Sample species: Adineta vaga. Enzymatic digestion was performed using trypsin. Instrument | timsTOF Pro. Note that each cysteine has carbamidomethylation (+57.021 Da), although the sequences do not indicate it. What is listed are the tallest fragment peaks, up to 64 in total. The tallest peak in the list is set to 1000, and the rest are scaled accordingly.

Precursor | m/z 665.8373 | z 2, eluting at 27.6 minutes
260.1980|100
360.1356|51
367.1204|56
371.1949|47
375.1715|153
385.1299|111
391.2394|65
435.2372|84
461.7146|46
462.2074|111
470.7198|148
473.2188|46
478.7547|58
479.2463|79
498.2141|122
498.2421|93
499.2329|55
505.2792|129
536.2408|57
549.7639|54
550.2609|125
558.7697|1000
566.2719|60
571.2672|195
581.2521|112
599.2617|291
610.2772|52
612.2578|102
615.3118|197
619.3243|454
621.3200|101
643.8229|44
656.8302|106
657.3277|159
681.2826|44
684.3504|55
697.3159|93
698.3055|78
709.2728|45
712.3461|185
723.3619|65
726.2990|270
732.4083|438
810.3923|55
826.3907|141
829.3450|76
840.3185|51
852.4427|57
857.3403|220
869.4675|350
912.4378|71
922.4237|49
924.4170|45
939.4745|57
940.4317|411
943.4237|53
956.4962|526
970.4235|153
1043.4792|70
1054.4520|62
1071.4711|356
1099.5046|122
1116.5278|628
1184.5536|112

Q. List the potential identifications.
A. TICSHINNMIK, 0.99

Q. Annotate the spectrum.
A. 260.1980 y2, 391.2394 y3, 505.2792 y4, 619.3243 y5, 732.4083 y6, 869.4675 y7, 435.2372 y7(2+), 956.4962 y8, 478.7547 y8(2+), 1116.5278 y9, 558.7697 y9(2+), 615.3118 y10(2+), 375.1715 b3, 462.2074 b4, 599.2617 b5, 712.3461 b6, 826.3907 b7, 940.4317 b8, 470.7198 b8(2+), 1071.4711 b9, 536.2408 b9(2+), 1184.5536 b10, 852.4427 y7-NH3, 939.4745 y8-NH3, 1099.5046 y9-NH3, 549.7639 y9-H2O(2+), 550.2609 y9-NH3(2+), 581.2521 b5-H2O, 922.4237 b8-H2O, 461.7146 b8-H2O(2+), 1054.4520 b9-NH3, 571.2672 a5, 684.3504 a6, 912.4378 a8, 1043.4792 a9, 656.8302 precursor-H2O(2+), 657.3277 precursor-NH3(2+), 360.1356 int(NNM), 367.1204 int(CSH-H2O), 385.1299 int(CSH), 473.2188 int(INNM), 498.2141 int(ICSH)

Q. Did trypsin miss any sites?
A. No missed cleavages.

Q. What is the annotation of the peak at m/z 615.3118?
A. Ion: y10(2+). m/z: 615.3118. Corresponds to the last 10 residues (ICSHINNMIK), charge 2+.

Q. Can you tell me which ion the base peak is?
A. Assignment for m/z 558.7697: y9(2+), i.e. the last 9 residues (CSHINNMIK), charge 2+.